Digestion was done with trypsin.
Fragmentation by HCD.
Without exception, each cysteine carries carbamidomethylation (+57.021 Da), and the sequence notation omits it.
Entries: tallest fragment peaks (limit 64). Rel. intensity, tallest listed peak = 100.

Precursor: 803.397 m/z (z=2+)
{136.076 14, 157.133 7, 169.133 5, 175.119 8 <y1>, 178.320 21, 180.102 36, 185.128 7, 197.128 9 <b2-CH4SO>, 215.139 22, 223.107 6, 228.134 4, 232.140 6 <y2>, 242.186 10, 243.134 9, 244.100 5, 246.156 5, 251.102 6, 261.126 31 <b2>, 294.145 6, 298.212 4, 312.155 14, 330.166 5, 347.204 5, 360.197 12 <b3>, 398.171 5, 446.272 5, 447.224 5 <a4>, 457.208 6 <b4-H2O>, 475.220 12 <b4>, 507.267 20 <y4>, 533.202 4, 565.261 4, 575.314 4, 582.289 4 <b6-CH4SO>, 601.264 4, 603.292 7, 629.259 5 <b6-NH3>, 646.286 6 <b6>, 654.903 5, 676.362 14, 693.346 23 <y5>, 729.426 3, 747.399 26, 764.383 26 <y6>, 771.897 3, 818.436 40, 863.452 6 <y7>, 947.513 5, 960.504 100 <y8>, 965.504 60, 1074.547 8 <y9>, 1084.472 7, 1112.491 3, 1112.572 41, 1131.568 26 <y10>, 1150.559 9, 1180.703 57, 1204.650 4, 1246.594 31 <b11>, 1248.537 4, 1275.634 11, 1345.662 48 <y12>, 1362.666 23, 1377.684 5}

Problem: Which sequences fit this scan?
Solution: IM[+15.9949]VDGNPVAWFQGR
Conf.: confident
Competing matches: n/a
Likely interfering peptide: EISYFFAATEVTAR, 2+, precursor 802.90. Ions: b2 243.134, y2 246.156, b3 330.166, y3 347.204, y4 446.272, y5 575.314, y6 676.362, y7 747.399, y8 818.436, y9 965.504, y10 1112.572, y11 1275.634, y12 1362.666